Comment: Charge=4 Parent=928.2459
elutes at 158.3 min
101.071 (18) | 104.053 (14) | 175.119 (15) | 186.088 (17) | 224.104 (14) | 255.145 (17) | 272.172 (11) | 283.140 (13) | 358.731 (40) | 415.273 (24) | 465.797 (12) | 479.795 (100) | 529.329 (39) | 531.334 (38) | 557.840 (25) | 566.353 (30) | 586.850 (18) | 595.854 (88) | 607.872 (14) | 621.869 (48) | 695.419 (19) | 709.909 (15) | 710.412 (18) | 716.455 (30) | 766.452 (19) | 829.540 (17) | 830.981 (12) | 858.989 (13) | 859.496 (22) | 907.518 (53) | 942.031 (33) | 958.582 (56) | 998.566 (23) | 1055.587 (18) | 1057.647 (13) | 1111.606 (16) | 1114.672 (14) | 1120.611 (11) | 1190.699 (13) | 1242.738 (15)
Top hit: [+144.1021]-K[+144.1021]IGELEVGQMENIS[+79.9663]PGQIIDEPIRPVNIPR (0.99)
PTMs: an iTRAQ 4-plex tag on the N-terminus, an iTRAQ 4-plex tag on K1 and phosphorylation on S14 | Precursor mass error: +0.7 ppm | Intensity explained: 89% | Neutral mass: 3708.954 Da
Fragment annotation:
  175.12 y1+ +R
  272.17 y2+ +P
  695.42 y6+
  531.33 y9++ +PIR
  1190.70 y10+ +E
  595.85 y10++
  709.91 y12++ +ID
  766.45 y13++ +I
  858.99 y15++ +GQ
  907.52 y16++ +P
  716.46 b4+
  358.73 b4++
  829.54 b5+ +L
  415.27 b5++
  958.58 b6+ +E
  479.80 b6++
  1057.65 b7+ +V
  529.33 b7++
  1114.67 b8+ +G
  557.84 b8++
  1242.74 b9+ +Q
  621.87 b9++
  255.15 y2-NH3+
  586.85 y10-H2O++
  942.03 y17-H3PO4++
  998.57 y18-H3PO4++
  1055.59 y19-H3PO4++
  186.09 internal-GQ
  283.14 internal-PGQ
  101.07 immonium Q
  104.05 immonium M
  710.41 y12++ 13C
  859.50 y15++ 13C

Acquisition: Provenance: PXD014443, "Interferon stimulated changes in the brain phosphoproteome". The analysed material came from Mus musculus. Experimental condition: material: primary astrocytes; extract: singly phosphorylated peptides; fraction: 2. Protein digestion was performed with trypsin. Spectra from Q Exactive.